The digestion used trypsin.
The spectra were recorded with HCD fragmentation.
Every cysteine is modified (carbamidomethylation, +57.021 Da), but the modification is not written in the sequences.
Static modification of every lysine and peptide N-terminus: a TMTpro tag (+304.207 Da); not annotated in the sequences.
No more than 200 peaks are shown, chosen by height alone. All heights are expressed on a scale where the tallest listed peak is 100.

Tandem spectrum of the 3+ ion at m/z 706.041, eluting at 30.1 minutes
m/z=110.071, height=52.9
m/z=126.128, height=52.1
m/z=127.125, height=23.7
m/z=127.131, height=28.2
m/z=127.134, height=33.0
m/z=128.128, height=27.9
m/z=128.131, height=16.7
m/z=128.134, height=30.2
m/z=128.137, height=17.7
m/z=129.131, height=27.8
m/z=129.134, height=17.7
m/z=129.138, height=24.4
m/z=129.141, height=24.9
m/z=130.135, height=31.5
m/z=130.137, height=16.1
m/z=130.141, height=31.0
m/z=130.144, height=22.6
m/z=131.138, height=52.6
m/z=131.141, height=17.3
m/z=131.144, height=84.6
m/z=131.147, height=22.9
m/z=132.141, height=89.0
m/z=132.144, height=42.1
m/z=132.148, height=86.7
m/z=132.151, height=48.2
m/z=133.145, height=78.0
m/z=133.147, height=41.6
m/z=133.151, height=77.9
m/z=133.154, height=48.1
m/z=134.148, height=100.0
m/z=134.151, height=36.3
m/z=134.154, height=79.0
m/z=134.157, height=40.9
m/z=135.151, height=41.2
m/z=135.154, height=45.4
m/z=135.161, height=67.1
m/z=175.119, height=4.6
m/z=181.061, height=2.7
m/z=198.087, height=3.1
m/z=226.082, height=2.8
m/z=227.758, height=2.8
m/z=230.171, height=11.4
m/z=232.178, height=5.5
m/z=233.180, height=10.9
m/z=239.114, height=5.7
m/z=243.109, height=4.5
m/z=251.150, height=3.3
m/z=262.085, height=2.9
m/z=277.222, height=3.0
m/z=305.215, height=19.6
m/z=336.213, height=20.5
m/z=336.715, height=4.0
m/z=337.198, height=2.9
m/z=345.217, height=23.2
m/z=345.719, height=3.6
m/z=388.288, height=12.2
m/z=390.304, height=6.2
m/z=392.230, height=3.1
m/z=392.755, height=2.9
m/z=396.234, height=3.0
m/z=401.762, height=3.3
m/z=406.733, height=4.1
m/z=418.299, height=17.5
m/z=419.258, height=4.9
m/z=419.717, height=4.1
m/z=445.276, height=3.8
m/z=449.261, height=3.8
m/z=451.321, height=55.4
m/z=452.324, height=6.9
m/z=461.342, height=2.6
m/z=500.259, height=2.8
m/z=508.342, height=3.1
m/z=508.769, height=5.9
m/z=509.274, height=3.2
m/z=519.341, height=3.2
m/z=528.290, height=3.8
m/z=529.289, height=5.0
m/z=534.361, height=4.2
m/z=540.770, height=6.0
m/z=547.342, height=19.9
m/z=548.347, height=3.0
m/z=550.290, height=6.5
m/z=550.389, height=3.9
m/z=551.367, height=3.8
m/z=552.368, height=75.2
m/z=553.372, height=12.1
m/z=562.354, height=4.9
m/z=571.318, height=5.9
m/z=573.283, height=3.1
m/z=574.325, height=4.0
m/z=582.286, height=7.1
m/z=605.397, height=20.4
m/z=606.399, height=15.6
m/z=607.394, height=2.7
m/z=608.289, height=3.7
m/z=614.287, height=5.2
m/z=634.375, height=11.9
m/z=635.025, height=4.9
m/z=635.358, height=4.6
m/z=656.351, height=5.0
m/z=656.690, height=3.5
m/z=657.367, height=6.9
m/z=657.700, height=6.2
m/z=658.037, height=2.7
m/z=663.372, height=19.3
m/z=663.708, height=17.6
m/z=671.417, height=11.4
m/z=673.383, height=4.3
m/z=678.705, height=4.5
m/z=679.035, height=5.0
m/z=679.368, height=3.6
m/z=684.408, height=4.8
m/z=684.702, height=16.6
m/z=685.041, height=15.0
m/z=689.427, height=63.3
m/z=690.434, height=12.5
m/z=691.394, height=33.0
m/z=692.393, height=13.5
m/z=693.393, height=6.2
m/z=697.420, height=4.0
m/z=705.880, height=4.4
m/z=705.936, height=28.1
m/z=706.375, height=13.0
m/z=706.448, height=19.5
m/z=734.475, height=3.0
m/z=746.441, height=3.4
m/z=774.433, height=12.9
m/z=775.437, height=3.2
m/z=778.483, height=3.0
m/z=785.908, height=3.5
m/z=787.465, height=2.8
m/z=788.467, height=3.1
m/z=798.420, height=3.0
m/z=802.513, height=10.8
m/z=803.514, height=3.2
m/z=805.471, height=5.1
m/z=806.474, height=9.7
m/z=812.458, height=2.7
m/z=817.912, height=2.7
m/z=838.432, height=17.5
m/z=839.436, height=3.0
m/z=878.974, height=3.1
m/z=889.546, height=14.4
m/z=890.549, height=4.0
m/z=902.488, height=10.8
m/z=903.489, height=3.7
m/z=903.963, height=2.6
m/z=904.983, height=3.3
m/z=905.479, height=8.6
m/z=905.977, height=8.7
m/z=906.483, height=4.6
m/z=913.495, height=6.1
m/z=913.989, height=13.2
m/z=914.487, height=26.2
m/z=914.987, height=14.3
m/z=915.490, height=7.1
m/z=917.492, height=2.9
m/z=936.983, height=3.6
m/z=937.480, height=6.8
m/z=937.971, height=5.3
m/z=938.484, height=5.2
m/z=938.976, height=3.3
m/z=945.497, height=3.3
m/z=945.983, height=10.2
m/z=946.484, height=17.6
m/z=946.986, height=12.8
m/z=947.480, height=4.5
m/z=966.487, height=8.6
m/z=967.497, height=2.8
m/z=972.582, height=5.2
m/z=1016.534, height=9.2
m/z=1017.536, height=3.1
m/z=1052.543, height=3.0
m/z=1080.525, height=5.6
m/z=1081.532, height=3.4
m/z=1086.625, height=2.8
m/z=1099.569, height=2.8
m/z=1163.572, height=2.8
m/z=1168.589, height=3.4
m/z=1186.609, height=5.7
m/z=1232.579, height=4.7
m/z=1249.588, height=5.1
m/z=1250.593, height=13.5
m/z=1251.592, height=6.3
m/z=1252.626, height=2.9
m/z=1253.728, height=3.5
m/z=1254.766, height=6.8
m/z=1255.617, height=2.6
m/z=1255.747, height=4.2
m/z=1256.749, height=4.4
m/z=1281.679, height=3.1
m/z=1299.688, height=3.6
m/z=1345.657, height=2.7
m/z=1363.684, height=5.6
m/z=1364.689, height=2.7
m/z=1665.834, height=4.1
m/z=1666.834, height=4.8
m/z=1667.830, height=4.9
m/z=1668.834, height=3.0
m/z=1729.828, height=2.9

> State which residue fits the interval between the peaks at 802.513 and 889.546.
The interval measures 87.033 and matches serine (S), residue mass 87.032.

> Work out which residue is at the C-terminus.
Lysine, symbol K.

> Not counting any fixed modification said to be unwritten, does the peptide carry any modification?
Yes, the peptide is modified: oxidation on M5 and oxidation on M8.

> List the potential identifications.
  LESGM[+15.9949]QNM[+15.9949]SIHTK [confident]

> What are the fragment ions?
  110.071 Imm-H
  126.128 reporter ion
  127.125 reporter ion
  127.131 reporter ion
  127.134 reporter ion
  128.128 reporter ion
  128.131 reporter ion
  128.134 reporter ion
  128.137 reporter ion
  129.131 reporter ion
  129.134 reporter ion
  129.138 reporter ion
  129.141 reporter ion
  130.135 reporter ion
  130.137 reporter ion
  130.141 reporter ion
  130.144 reporter ion
  131.138 reporter ion
  131.141 reporter ion
  131.144 reporter ion
  131.147 reporter ion
  132.141 reporter ion
  132.144 reporter ion
  132.148 reporter ion
  132.151 reporter ion
  133.145 reporter ion
  133.147 reporter ion
  133.151 reporter ion
  133.154 reporter ion
  134.148 reporter ion
  134.151 reporter ion
  134.154 reporter ion
  134.157 reporter ion
  135.151 reporter ion
  135.154 reporter ion
  135.161 reporter ion
  239.114 int. HT
  243.109 int. QN
  251.150 int. IH
  262.085 int. NM[+15.9949]
  305.215 cleaved tag
  336.213 y(3)-H2O++
  336.715 y(3)-H2O++ isotope
  345.217 y(3)++
  345.719 y(3)++ isotope
  390.304 a(1)
  392.755 y(4)-H2O++
  401.762 y(4)++
  418.299 b(1)
  445.276 y(5)++
  451.321 y(1)
  452.324 y(1) isotope
  534.361 y(2)-H2O
  547.342 b(2)
  548.347 b(2) isotope
  552.368 y(2)
  553.372 y(2) isotope
  634.375 b(3)
  671.417 y(3)-H2O
  673.383 b(4)-H2O
  689.427 y(3)
  690.434 y(3) isotope
  691.394 b(4)
  692.393 b(4) isotope
  693.393 b(4) 2nd isotope
  774.433 b(5)-CH4SO
  775.437 b(5)-CH4SO isotope
  802.513 y(4)
  803.514 y(4) isotope
  838.432 b(5)
  839.436 b(5) isotope
  889.546 y(5)
  890.549 y(5) isotope
  902.488 b(6)-CH4SO
  903.489 b(6)-CH4SO isotope
  966.487 b(6)
  967.497 b(6) isotope
  972.582 y(6)-CH4SO
  1016.534 b(7)-CH4SO
  1017.536 b(7)-CH4SO isotope
  1052.543 a(7)
  1080.525 b(7)
  1081.532 b(7) isotope
  1086.625 y(7)-CH4SO
  1163.572 b(8)-CH4SO
  1363.684 b(10)-CH4SO
  1364.689 b(10)-CH4SO isotope